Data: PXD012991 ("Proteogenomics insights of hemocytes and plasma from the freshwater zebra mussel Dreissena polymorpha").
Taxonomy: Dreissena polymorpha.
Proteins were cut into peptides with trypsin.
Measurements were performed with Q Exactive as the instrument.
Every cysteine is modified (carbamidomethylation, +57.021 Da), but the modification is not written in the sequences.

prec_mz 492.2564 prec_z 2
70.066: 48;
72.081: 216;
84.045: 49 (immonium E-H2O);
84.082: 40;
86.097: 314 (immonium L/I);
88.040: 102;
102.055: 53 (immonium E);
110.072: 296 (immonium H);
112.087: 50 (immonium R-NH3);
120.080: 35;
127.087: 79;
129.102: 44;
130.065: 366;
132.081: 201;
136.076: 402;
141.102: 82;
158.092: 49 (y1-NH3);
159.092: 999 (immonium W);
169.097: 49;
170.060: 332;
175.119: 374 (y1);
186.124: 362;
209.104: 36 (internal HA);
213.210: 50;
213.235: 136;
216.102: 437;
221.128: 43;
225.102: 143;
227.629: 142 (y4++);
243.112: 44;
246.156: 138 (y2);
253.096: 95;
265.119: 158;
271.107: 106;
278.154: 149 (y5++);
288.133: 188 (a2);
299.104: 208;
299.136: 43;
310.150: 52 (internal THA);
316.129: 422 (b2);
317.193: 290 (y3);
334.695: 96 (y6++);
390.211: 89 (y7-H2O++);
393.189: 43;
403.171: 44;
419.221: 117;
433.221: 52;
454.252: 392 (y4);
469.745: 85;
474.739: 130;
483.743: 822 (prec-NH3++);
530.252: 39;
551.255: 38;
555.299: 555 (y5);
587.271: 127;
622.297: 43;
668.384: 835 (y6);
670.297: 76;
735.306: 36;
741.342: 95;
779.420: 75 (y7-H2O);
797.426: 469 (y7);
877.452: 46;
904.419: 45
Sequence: WELTHAAR (99%)
Formula: C44H66N14O12 | Precursor mass error: -0.2 ppm | Bonds covered: 7 of 7 | Source protein: GH16 domain-containing protein (DPMN_188878, A0A9D4DRI8) | Order taken from the database: none